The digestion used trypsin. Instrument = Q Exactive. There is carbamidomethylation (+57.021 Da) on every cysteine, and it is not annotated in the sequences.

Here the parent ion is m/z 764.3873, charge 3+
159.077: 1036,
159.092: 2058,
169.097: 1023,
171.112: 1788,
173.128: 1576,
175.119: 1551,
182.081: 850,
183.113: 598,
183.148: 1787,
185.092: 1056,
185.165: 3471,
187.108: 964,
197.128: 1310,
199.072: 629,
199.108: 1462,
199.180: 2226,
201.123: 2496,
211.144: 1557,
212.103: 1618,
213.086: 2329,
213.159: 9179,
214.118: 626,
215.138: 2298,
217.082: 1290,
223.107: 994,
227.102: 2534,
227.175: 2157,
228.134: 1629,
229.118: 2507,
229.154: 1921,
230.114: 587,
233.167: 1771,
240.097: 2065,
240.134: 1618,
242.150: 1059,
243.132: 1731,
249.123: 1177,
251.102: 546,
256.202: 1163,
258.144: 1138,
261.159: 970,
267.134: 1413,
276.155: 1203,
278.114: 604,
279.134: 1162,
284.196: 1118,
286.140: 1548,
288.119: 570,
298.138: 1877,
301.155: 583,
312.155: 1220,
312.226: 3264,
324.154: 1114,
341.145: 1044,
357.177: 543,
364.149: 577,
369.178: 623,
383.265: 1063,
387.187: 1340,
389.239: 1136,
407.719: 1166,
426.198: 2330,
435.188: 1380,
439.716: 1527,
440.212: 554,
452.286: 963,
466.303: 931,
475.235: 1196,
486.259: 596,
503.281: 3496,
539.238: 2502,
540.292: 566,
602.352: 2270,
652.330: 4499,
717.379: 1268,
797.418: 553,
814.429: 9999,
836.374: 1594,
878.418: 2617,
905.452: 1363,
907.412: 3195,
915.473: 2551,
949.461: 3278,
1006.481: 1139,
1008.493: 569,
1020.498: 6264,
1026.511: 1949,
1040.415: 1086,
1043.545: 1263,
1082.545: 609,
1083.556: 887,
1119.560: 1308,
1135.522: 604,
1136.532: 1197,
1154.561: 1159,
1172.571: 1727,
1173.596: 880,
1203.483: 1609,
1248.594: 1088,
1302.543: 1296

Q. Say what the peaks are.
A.
mz,ion
276.16,y2
389.24,y3
503.28,y4
602.35,y5
717.38,y6
814.43,y7
407.72,y7^2+
915.47,y8
1043.55,y9
1172.57,y10
211.14,b2
652.33,b6
878.42,b8
949.46,b9
1020.50,b10
1119.56,b11
1248.59,b12
258.14,y2-18
486.26,y4-17
1026.51,y9-17
1154.56,y10-18
183.15,a2
242.15,internal AAV
298.14,internal PEA
312.16,internal PDV
324.15,internal PPE
341.15,internal NPE
357.18,internal VEQ
369.18,internal PEAA
426.20,internal PDVN

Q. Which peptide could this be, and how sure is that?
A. IPPETNPEAAVEQTPDVNLEK, probability 0.99